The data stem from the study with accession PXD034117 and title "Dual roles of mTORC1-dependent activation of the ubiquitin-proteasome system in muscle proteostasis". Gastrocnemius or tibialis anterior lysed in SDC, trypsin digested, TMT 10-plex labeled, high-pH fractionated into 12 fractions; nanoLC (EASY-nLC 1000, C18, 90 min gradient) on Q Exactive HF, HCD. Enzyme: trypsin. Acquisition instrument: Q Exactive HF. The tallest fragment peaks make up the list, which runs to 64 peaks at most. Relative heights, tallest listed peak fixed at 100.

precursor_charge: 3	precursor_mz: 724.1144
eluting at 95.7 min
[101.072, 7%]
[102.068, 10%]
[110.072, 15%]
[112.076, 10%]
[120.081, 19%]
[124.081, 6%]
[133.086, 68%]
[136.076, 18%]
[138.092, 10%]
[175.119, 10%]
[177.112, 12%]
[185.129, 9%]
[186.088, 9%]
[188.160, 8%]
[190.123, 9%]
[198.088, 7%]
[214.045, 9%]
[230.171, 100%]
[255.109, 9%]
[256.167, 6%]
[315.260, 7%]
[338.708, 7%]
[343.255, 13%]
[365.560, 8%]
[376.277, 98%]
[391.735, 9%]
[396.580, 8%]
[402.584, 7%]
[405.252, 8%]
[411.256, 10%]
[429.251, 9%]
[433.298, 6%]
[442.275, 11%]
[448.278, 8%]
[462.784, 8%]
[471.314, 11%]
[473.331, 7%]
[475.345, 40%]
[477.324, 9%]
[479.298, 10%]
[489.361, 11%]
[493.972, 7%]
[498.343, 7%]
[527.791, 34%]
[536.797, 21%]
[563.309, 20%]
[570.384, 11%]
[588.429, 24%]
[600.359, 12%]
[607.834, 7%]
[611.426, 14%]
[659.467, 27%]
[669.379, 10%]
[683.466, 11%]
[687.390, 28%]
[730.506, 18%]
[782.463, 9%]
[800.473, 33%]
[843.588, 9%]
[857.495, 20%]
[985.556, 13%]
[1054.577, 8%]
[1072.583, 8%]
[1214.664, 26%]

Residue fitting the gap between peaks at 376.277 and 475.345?
Difference 99.068, in line with valine (V) (residue mass 99.068).

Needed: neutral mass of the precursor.
Result 2169.321 Da; calc: (m/z − 1.00728) × 3.

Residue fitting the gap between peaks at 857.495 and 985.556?
The residue mass of glutamine (Q) is 128.059, which matches the gap of 128.061.

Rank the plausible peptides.
  (tmt)-LQESLGQSAAIIAALVK(tmt) (prob. 99%)

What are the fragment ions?
101.072 [Q immonium], 230.171 [whole tag], 256.167 [internal AAI], 315.260 [a1], 343.255 [b1], 376.277 [y1], 471.314 [b2], 475.345 [y2], 588.429 [y3], 600.359 [b3], 659.467 [y4], 669.379 [b4-H2O], 687.390 [b4], 730.506 [y5], 782.463 [b5-H2O], 800.473 [b5], 843.588 [y6], 857.495 [b6], 985.556 [b7], 1054.577 [b8-H2O], 1072.583 [b8], 1214.664 [b10]

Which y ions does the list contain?
y1, y2, y3, y4, y5 and y6.

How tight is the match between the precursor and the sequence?
That is an error of +3.5 ppm, since the calculated m/z is 724.1119.

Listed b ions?
b1, b2, b3, b4, b5, b6, b7, b8 and b10.